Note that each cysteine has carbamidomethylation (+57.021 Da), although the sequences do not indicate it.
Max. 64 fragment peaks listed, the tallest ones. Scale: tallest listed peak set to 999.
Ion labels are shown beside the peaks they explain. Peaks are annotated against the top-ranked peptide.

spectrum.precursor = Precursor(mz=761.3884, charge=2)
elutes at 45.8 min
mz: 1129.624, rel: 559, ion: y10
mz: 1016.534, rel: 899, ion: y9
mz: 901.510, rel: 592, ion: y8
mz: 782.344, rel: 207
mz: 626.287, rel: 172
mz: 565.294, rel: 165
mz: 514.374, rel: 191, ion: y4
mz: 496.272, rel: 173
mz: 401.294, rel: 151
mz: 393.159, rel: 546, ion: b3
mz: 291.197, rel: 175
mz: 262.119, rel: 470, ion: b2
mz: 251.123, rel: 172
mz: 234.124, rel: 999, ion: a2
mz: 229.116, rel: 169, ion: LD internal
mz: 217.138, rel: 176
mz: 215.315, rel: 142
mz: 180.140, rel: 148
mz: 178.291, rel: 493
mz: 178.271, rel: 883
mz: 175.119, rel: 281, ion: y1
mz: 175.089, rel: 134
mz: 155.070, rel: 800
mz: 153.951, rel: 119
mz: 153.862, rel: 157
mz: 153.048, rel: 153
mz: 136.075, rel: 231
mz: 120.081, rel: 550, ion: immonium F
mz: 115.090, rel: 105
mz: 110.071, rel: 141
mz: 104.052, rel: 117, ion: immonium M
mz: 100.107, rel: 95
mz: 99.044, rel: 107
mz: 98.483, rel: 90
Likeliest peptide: NFMLDSNGELLIR (99%)
PTMs: none; Calculated monoisotopic mass: 1520.7657 Da; Precursor mass error: -2.3 ppm; Bonds covered: 6 of 12; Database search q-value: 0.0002; Protein's organism: Homo sapiens; Precursor neutral mass: 1520.762 Da; Residues the ladder does not order: N1-F2, S6-E9

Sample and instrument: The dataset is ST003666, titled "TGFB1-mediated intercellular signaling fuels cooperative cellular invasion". Sample from Homo sapiens. Recorded for this sample: material: conditioned medium; strain: follower subpopulation. Proteolysis was carried out with trypsin. Acquisition details: instrument Thermo Orbitrap Fusion Lumos Tribrid, fragmentation HCD.